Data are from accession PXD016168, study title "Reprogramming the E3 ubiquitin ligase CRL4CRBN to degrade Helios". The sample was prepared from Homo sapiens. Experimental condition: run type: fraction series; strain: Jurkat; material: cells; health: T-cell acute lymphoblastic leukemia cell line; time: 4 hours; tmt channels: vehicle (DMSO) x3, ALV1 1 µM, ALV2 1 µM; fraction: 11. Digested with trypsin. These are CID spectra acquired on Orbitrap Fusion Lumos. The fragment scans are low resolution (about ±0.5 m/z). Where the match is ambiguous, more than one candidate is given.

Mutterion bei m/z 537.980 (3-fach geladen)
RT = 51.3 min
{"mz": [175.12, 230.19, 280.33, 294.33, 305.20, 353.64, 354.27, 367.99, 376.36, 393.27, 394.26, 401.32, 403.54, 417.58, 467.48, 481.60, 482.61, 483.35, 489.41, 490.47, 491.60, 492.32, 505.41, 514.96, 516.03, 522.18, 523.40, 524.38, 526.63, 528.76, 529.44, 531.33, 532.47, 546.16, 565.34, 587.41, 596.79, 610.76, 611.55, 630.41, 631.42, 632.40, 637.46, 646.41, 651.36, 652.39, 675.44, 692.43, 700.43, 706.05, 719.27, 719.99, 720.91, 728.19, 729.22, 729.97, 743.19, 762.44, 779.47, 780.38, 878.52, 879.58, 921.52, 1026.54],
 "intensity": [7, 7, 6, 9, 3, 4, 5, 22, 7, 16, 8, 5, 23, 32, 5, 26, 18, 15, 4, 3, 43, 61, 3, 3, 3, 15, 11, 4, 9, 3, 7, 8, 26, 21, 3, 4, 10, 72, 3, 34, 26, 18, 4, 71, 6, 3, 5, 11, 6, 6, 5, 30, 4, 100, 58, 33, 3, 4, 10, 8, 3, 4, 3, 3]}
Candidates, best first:
#1 (tmt)-K(tmt)FVQEEAFR 99%
Modified residues: a TMT 6/10/11-plex tag on the N-terminus and a TMT 6/10/11-plex tag on K1; Elemental formula: C69[13C]8H120N16[15N]2O19; Calculated monoisotopic mass: 1610.9186 Da; Matched intensity: 25%; Backbone bonds with an ion: 7 of 8; Source protein: Centrosomal protein of 97 kDa (CEP97, Q8IW35); Position in protein: 618-626; Protein's organism: Homo sapiens; Neutral mass: 1610.918 Da; Order not fixed by the main ion series: A7-F8
Assigned peaks: 175.12 = y1, 393.27 = y3, 522.18 = y4, 651.36 = y5, 779.47 = y6, 878.52 = y7, 587.41 = b1, 294.33 = b1²⁺, 367.99 = b2²⁺, 417.58 = b3²⁺, 481.60 = b4²⁺, 546.16 = b5²⁺, 610.76 = b6²⁺, 305.20 = y2-NH3, 652.39 = y5 13C